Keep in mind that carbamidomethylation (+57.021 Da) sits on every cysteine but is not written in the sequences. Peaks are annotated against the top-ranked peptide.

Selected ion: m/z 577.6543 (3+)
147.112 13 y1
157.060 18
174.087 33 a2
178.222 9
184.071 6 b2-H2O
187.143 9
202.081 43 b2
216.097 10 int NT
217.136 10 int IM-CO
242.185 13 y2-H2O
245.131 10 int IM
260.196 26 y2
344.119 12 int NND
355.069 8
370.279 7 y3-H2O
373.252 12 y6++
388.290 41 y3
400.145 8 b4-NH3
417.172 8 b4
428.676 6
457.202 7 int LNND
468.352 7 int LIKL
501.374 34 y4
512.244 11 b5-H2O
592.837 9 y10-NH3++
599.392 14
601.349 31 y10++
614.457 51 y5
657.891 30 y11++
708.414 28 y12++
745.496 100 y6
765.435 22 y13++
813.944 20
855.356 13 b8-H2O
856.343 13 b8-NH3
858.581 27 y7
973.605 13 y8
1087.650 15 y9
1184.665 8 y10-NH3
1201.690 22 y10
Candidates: {"NSNTLNNDIMLIKLK": "99%"}
Mods: none
Chemical formula: C74H131N21O24S
Mass error: +0.8 ppm
Cleavages seen: 13 of 14
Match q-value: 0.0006
Source protein: Serine protease 1 (PRSS1, P00760)
Position in protein: 100-114
Species: Bos taurus
Neutral mass: 1729.941 Da
Specificity: one end was not made by the enzyme

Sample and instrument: Sample organism: Mycolicibacterium smegmatis. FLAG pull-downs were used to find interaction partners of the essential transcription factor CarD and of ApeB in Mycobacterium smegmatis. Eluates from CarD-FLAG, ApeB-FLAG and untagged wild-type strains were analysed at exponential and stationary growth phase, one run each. Conditions of this sample: material: cells; genotype: CarD-FLAG; treatment: anhydrotetracycline induction; dose: 1 ng/mL anhydrotetracycline; time: stationary phase (24 h); medium: Middlebrook 7H9 with 0.2% glycerol and 0.05% Tween 80; extract: anti-FLAG immunoprecipitation eluate. enzyme=trypsin. Setup: Orbitrap Fusion Lumos, HCD.